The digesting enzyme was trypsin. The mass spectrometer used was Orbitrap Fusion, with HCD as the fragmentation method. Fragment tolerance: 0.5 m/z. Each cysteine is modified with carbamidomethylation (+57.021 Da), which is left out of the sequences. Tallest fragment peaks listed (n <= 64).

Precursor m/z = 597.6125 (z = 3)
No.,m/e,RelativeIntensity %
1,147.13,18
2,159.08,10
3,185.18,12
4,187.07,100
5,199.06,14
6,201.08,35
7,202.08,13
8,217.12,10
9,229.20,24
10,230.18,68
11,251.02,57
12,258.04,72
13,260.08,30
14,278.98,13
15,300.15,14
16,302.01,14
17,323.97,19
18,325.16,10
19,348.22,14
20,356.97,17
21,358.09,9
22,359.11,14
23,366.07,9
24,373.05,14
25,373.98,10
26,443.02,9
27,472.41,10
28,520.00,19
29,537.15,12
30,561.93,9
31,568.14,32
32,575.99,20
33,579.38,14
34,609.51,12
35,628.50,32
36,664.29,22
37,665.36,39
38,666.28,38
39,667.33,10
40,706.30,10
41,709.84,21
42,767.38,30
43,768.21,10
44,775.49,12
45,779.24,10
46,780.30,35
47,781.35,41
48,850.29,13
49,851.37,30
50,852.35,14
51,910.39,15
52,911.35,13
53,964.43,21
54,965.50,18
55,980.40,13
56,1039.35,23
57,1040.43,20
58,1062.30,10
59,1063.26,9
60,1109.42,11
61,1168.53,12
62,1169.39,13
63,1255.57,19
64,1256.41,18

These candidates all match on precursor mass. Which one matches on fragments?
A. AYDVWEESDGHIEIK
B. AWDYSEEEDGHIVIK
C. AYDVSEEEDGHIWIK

B, i.e. AWDYSEEEDGHIVIK.

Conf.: high
Assignments: 187.07 = b3²⁺, 258.04 = b2, 230.18 = a2, 781.35 = y7, 628.50 = y11²⁺, 767.38 = y13²⁺, 260.08 = y2, 1039.35 = y9, 709.84 = y12²⁺, 1255.57 = y11, 147.13 = y1, 1256.41 = y11 isotope, 910.39 = y8, 373.05 = b3, 359.11 = y3, 1168.53 = y10, 159.08 = imm. W